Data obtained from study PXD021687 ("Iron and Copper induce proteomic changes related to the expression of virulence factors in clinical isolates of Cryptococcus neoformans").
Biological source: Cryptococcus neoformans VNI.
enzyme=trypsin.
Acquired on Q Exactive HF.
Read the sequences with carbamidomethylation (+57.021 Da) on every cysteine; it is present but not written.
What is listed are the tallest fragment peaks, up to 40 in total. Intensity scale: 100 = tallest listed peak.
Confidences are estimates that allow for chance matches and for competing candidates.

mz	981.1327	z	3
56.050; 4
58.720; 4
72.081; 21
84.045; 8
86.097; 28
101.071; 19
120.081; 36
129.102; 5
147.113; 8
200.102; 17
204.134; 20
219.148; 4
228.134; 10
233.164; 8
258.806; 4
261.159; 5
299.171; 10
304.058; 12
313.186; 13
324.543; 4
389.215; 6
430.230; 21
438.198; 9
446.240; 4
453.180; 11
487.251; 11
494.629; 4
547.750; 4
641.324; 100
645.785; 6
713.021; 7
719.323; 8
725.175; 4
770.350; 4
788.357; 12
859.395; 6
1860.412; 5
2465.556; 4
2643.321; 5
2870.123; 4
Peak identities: imm V = 72.08 | imm E-H2O = 84.05 | imm L/I = 86.10 | imm Q = 101.07 | imm F = 120.08 | y1-H2O = 129.10 | y1 = 147.11 | int(QA) = 200.10 | y2 = 204.13 | int(VQ) = 228.13 | a2 = 233.16 | b2 = 261.16 | int(VQA) = 299.17 | int(QAI) = 313.19 | b3 = 389.22 | y4 = 430.23 | int(PGGPE) = 438.20 | int(FVQA) = 446.24 | int(FSAM[Oxidation]) = 453.18 | y5 = 487.25 | y7 = 641.32 | b10 2+ = 645.79 | b11 2+ = 719.32 | y8-H2O = 770.35 | y8 = 788.36 | y9 = 859.40
Putative IDs:
* IFQQEHYTENFVQAIFSAM[Oxidation]PGGPEGK | 0.90
Formula: C133H193N33O41S; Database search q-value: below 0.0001; Taxon: Cryptococcus neoformans; Precursor neutral mass: 2940.376 Da